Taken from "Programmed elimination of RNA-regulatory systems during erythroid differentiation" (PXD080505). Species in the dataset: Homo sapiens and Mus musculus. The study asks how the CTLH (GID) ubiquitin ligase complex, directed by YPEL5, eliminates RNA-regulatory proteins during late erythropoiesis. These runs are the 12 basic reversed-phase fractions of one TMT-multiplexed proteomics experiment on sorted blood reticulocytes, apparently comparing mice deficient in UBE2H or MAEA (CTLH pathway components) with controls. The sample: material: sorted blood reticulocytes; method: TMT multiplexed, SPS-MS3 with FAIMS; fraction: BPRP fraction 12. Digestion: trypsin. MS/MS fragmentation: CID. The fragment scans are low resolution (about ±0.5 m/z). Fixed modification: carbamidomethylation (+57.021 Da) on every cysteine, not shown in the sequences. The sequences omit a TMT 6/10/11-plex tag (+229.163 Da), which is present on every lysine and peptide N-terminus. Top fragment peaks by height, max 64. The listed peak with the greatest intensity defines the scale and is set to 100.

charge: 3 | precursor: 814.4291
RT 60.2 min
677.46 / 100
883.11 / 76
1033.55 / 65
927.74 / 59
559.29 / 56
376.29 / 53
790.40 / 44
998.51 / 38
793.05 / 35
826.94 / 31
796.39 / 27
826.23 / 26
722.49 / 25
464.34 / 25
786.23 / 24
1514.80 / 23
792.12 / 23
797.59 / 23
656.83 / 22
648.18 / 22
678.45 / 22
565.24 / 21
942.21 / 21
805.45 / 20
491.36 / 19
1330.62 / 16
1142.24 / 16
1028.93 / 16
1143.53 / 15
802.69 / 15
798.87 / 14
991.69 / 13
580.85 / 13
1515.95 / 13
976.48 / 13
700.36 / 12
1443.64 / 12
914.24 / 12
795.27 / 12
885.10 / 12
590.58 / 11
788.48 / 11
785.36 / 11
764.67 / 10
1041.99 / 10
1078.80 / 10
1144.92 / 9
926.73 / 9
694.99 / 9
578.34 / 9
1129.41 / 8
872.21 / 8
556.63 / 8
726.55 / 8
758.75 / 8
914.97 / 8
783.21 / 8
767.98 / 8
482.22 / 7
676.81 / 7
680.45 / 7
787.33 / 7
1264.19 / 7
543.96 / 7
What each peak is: 376.29: y1 +K; 491.36: y2 +D; 677.46: y3 +W; 790.40: y4 +L; 927.74: y5 +H; 464.34: y5^2; 998.51: y6 +A; 764.67: y11^2; 942.21: y14^2 +PEE; 991.69: y15^2 +V; 1041.99: y16^2 +T; 559.29: b3 +ETV; 785.36: b5 +PE; 1129.41: b8 +ENT; 565.24: b8^2; 1330.62: b10 +SN; 1443.64: b11 +I; 722.49: b11^2; 1514.80: b12 +A; 883.11: b14^2 +HL; 976.48: b15^2 +W; 1033.55: b16^2 +D; 556.63: y7^2 or b8-H2O^2; 656.83: y9^2 or b10-H2O^2; 678.45: y3+i; 1515.95: b12+i
Candidates, best first:
1. ETVPEENTSNIAHLWDK, probability 0.99
PTMs: only the fixed ones | Molecular formula: C102[13C]8H171N25[15N]2O35 | Calculated mass: 2440.2640 Da | Error: +0.6 ppm | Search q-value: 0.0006 | Source protein: Intermembrane lipid transfer protein VPS13A (Vps13a, Q5H8C4) | Measured neutral mass: 2440.265 Da | Order taken from the database: P4-E5, N7-T8, S9-N10